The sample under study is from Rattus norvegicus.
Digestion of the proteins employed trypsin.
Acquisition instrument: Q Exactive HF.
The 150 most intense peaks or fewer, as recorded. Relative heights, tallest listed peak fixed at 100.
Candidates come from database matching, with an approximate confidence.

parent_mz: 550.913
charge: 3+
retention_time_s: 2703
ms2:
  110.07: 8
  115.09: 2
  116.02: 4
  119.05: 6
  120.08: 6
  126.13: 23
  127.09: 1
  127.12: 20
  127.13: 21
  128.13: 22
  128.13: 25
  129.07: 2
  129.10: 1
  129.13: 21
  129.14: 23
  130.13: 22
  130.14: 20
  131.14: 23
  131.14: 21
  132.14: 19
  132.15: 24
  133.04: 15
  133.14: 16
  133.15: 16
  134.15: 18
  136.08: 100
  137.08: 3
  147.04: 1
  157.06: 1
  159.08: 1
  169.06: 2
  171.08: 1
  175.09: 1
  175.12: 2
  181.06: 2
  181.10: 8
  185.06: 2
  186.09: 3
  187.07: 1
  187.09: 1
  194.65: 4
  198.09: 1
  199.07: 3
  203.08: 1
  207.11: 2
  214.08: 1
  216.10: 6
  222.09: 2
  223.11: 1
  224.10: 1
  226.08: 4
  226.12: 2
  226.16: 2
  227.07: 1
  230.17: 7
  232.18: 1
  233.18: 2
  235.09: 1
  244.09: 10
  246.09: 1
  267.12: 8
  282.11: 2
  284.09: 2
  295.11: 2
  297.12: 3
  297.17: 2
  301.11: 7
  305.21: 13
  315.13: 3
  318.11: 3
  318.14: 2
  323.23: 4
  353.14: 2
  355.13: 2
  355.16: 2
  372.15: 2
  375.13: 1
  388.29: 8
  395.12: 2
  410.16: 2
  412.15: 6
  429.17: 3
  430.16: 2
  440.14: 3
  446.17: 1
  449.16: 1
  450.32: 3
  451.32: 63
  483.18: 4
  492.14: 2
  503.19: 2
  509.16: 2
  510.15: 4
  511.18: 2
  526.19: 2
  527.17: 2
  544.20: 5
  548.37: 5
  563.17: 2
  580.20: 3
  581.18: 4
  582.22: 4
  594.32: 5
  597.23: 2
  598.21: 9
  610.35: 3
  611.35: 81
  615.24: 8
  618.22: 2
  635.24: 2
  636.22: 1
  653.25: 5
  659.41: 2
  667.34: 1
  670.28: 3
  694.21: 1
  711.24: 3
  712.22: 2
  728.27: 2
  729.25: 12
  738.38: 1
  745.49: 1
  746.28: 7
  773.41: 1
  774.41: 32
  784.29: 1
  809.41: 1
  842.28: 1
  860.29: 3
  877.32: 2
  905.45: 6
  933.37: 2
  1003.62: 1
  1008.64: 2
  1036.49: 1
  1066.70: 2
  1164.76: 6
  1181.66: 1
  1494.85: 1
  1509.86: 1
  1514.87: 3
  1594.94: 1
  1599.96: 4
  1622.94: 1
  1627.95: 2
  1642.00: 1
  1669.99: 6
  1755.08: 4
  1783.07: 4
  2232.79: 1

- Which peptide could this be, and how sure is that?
  NEGQDAMMYC[Carbamidomethyl]K[TMTpro] - high

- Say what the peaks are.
  136.08 imm. Y
611.35 y2
451.32 y1
774.41 y3
128.13 reporter ion
132.15 reporter ion
129.14 reporter ion
126.13 reporter ion
131.14 reporter ion
128.13 reporter ion
130.13 reporter ion
129.13 reporter ion
131.14 reporter ion
127.13 reporter ion
127.12 reporter ion
130.14 reporter ion
132.14 reporter ion
134.15 reporter ion
133.14 reporter ion
133.15 reporter ion
133.04 imm. C(cam)
305.21 whole tag
729.25 b7-NH3
244.09 b2
598.21 b6-NH3
615.24 b6
746.28 b7
301.11 b3
905.45 y4
412.15 b4-NH3
216.10 a2
594.32 y2-NH3
544.20 b5
226.08 b2-H2O
137.08 imm. Y+i
860.29 b8-NH3
297.12 EGQ-H2O internal
318.11 DAM internal
315.13 EGQ internal
429.17 b4
186.09 GQ internal
372.15 GQDA internal
728.27 b7-H2O
597.23 b6-H2O
284.09 b3-NH3
430.16 EGQD internal
527.17 b5-NH3
226.16 y1²⁺
526.19 b5-H2O
877.32 b8
169.06 EG-H2O internal
187.07 EG internal
446.17 QDAM internal
1036.49 y5
449.16 DAMM internal
227.07 b2-NH3
203.08 AM internal
159.08 EG-CO internal
187.09 GQ internal+i
175.09 AM-CO internal